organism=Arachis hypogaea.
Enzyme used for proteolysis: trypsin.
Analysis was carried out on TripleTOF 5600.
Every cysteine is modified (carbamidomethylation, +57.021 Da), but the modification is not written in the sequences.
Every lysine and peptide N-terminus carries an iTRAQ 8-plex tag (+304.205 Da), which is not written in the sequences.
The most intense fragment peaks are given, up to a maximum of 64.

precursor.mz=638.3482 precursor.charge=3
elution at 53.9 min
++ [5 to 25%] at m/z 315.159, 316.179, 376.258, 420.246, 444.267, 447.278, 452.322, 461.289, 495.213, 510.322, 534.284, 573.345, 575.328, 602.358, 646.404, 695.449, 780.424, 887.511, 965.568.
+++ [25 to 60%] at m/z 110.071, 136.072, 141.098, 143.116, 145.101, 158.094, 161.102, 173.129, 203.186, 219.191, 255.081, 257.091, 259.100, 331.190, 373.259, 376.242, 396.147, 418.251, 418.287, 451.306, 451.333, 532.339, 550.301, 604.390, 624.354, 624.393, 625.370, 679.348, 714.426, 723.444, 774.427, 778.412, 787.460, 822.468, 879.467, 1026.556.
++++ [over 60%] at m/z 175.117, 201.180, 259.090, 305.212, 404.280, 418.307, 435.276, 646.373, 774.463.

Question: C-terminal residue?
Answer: Arginine, R.

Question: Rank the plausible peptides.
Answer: LNNAGIFTVEDFLR
Certainty: confident, 99%

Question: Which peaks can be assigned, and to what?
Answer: 158.09 y1-NH3; 175.12 y1; 305.21 cleaved tag; 418.25 y3-NH3; 435.28 y3; 532.34 b2; 550.30 y4; 646.37 b3; 679.35 y5; 774.43 b5; 778.41 y6; 879.47 y7; 887.51 b6

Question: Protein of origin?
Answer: Calmodulin-binding protein 60 B (Ahy_B01g055097, A0A445AV84), residues 323 to 336 (not unique: other genes encoding it, 1).

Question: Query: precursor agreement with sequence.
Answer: A theoretical m/z of 638.3526 puts the error at -7.0 ppm.

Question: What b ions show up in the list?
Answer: b2, b3, b5 and b6.